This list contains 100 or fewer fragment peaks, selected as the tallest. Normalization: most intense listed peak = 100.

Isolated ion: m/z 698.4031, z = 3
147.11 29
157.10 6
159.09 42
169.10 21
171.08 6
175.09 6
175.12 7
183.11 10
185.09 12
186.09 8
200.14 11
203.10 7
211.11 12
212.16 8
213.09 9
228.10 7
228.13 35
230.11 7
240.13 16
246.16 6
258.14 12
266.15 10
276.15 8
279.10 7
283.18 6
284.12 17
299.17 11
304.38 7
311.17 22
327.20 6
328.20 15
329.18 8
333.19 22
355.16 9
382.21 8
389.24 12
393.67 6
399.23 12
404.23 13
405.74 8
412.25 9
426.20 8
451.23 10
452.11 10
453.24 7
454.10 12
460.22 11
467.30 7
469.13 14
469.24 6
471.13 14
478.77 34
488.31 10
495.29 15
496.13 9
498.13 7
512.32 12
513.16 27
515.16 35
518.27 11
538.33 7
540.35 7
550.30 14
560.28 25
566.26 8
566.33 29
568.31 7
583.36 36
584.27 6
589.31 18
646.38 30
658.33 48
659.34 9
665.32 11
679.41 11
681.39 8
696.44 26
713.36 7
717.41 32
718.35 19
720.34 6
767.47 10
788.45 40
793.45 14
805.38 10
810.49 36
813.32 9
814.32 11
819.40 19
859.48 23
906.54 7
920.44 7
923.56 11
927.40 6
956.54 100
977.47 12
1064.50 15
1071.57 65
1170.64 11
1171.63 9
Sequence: GVK(+43.01)ALAINLVDPAAAGTVIEK (fair); else (+43.01)-GVKALAINLVDPAAAGTVIEK (speculative)
The doubt is over which residue is modified.
Peak labels (best match): 147.11 is y1, 157.10 is b2, 169.10 is PA internal, 185.09 is DP-CO internal, 200.14 is IN-CO internal, 213.09 is DP internal, 228.13 is IN internal, 230.11 is AGT internal, 240.13 is PAA internal, 258.14 is y2-H2O, 276.15 is y2, 283.18 is b6-H2O++, 284.12 is DPA internal, 299.17 is AIN internal, 311.17 is b3-NH3, 327.20 is NLV internal, 328.20 is b3, 329.18 is AGTV internal, 355.16 is DPAA internal, 382.21 is b4-NH3, 389.24 is y3, 399.23 is b4, 405.74 is b8++, 412.25 is LAIN internal, 469.24 is PAAAGT internal, 478.77 is y10++, 488.31 is y4, 495.29 is b5-NH3, 512.32 is b5, 566.33 is b6-NH3, 583.36 is b6, 646.38 is y6, 679.41 is b7-NH3, 696.44 is b7, 717.41 is y7, 788.45 is y8, 793.45 is b8-NH3, 810.49 is b8, 859.48 is y9, 906.54 is b9-NH3, 923.56 is b9, 956.54 is y10, 1071.57 is y11, 1170.64 is y12

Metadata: Protein digestion was performed with trypsin. The mass spectrometer used was Q Exactive HF, with HCD as the fragmentation method.